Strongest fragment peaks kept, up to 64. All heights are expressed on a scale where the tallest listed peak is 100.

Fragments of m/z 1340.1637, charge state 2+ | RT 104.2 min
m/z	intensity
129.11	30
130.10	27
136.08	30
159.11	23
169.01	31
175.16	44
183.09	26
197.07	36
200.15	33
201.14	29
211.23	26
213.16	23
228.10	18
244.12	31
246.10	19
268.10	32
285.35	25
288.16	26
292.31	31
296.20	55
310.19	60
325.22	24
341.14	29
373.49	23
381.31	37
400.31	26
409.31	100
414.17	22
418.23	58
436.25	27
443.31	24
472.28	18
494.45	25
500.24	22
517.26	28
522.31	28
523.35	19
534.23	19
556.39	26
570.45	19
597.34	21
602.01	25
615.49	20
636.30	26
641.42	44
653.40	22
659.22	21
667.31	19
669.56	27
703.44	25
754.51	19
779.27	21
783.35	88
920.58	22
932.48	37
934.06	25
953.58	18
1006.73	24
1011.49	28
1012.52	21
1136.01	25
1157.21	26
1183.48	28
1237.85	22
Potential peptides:
  LPVVLFFHGGGWSVGDLDSYDATAR 99%
Modified residues: none; Elemental formula: C124H179N31O36; Matched intensity: 43%; Backbone bonds with an ion: 13 of 24; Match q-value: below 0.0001; Measured neutral mass: 2678.313 Da; Residues the ladder does not order: L1-P2, G9-V14, G15-D16, L17-D18, S19-D21, A22-T23
Assigned peaks: {"136.08": "Imm-Y", "159.11": "Imm-W", "175.16": "y1", "183.09": "a2", "211.23": "b2", "228.10": "y2-H2O", "246.10": "y2", "310.19": "b3", "381.31": "a4", "409.31": "b4", "418.23": "y4", "494.45": "a5", "522.31": "b5", "641.42": "a6", "669.56": "b6", "783.35": "y7", "932.48": "y18^2", "953.58": "b8", "1011.49": "y9", "1012.52": "y9 M+1", "1136.01": "y21^2", "1183.48": "y11"}

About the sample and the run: The sample under study is from Mycolicibacterium smegmatis. Sample conditions: material: whole cells; medium: Middlebrook 7H9; time: mid-exponential phase (OD600 0.8); genotype: nagA deletion mutant. The enzyme used for digestion was trypsin. The mass spectrometer was Orbitrap Fusion. Fragment m/z values are accurate only to about 0.5.